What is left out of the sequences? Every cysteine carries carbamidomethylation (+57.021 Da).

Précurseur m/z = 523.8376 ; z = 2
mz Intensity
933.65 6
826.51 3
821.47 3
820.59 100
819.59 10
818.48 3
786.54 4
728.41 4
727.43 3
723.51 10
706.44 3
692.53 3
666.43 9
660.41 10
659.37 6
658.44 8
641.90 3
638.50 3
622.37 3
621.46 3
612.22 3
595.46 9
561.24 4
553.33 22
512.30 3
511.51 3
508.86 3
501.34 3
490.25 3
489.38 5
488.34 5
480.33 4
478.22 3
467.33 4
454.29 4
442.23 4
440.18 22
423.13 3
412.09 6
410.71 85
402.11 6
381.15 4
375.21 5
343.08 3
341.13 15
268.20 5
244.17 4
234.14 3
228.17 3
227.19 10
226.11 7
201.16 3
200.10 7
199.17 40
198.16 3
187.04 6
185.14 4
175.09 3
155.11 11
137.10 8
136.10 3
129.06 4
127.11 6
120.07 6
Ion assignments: 137.10 (y1-H2O+); 155.11 (y1+); 199.17 (a2+); 227.19 (b2+); 268.20 (y2+); 410.71 (y7++); 467.33 (y8++); 480.33 (y4+); 595.46 (y5+); 666.43 (b6+); 706.44 (y6-NH3+); 723.51 (y6+); 820.59 (y7+); 821.47 (y7+ 13C); 933.65 (y8+)
Proposed peptide: ILPQDVILK[+8.0142], probability 99%
Mods: a heavy SILAC label on K9
Formula: C43[13C]6H87N9[15N]2O13
Precursor error: -1.9 ppm
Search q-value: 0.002
Source protein: Probable ATP-dependent RNA helicase DDX27 (DDX27, Q96GQ7)
Location: 559-567
Stretches of unproven order: none

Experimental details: Species of origin: Homo sapiens. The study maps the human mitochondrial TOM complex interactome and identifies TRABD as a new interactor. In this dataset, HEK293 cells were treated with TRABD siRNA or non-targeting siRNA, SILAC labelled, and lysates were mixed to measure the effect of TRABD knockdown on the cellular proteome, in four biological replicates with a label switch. Experimental condition: strain: HEK293 Flp-In T-REx; material: whole cell lysate; medium: SILAC DMEM high glucose with 10% dialyzed FBS; time: 72 h after siRNA transfection; silac mix: TRABD siRNA versus non-targeting siRNA. The digesting enzyme was trypsin. Fragmentation was carried out by HCD, with Orbitrap Ascend as the instrument. Fragment m/z values are accurate only to about 0.5.